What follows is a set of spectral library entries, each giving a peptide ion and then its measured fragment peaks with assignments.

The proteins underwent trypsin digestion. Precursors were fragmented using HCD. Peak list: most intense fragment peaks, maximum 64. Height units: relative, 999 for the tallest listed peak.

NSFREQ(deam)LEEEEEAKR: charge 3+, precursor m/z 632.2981
1134.512 175 [b9]
1019.471 241 [y8]
1005.470 387 [b8]
1004.514 131
1002.520 205
903.455 517
892.413 142
890.917 145 [y14^2]
890.433 458 [y7]
889.485 114
878.414 143
876.423 336 [b7]
873.458 126
872.409 129 [y7-H2O]
847.407 257 [y13^2]
816.460 149
790.369 655
789.441 117
763.339 495 [b6]
761.380 386 [y6]
743.365 163 [y6-H2O]
720.328 118
719.334 322
703.375 270
626.622 125 [precursor-NH3^3]
622.811 165
615.329 468
614.342 216
591.269 153
583.313 243
574.328 149
557.334 101
538.783 163
503.299 263 [y4]
501.222 104 [int(EQ(deam)LE)]
458.242 106
436.709 104 [y7-H2O^2]
374.252 179 [y3]
372.185 201 [y6-H2O^2]
360.157 124
359.172 180
342.150 146
261.090 362
259.093 250
258.146 104
243.133 187
241.081 190
233.095 241
231.096 109
215.140 227
202.083 130 [b2]
185.092 151
175.119 999 [y1]
174.088 132 [a2]
171.077 103
159.092 448
159.077 121
157.133 169
147.113 396
136.076 193
130.086 207
129.102 792
129.066 140
120.081 154 [immonium F]
Posterior probability: 0.90